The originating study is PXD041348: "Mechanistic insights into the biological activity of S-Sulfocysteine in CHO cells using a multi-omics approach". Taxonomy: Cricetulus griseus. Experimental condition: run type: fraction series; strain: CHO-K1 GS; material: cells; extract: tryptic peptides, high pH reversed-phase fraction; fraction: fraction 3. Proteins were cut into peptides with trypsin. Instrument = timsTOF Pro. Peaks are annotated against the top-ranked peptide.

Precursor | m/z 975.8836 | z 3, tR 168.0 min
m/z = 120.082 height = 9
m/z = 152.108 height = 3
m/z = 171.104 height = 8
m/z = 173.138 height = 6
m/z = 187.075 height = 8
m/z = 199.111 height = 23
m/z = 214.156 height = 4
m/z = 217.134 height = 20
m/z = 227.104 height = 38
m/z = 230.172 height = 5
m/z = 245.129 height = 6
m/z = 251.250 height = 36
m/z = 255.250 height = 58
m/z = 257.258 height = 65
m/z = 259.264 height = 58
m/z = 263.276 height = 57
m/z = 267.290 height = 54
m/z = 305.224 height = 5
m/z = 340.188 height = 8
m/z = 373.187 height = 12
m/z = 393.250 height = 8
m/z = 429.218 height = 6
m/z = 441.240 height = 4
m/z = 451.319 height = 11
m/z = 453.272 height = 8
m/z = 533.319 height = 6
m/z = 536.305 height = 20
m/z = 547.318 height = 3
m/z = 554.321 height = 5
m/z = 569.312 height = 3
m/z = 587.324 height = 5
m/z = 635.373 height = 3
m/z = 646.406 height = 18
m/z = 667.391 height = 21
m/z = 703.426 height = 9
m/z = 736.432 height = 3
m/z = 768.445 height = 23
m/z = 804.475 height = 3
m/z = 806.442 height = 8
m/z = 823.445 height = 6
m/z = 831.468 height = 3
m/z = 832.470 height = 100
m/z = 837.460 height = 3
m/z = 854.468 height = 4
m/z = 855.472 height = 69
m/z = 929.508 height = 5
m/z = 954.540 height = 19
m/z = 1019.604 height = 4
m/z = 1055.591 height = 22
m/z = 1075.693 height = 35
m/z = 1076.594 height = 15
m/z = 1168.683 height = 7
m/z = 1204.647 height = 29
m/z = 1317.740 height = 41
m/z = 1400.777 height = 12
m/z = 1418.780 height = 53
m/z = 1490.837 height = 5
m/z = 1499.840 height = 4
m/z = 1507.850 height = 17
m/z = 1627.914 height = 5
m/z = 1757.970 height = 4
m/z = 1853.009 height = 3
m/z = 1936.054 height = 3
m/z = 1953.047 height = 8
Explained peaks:
* 832.470 = b5
* 855.472 = y5
* 1418.780 = b10
* 1317.740 = b9
* 227.104 = internal-EP
* 1204.647 = b8
* 768.445 = y4
* 1055.591 = y7
* 667.391 = y3
* 217.134 = internal-PF-CO
* 954.540 = y6
* 646.406 = b3
* 1507.850 = y11
* 1076.594 = b7
* 373.187 = internal-PFQ
* 1400.777 = b10-H2O
* 451.319 = y1
* 120.082 = imm F
* 703.426 = b4
* 340.188 = internal-PEI
* 453.272 = internal-PEIL
* 1168.683 = y8
* 245.129 = internal-PF
* 533.319 = b2
* 929.508 = b6
* 554.321 = internal-PEILT
* 1490.837 = y11-NH3
* 1757.970 = b13
* 804.475 = a5
* 837.460 = y5-H2O
* 1853.009 = b14-H2O
* 831.468 = y20³⁺
First choice: (+304.21)-EVLGEPFQLTPEILTVSTESK(+304.21) (99%)
Calculated monoisotopic mass: 2924.6244 Da
Share of listed intensity explained: 54%
Bonds covered: 17 of 20
Taxon: Cricetulus griseus
Order not fixed by the main ion series: P11-I13, E19-S20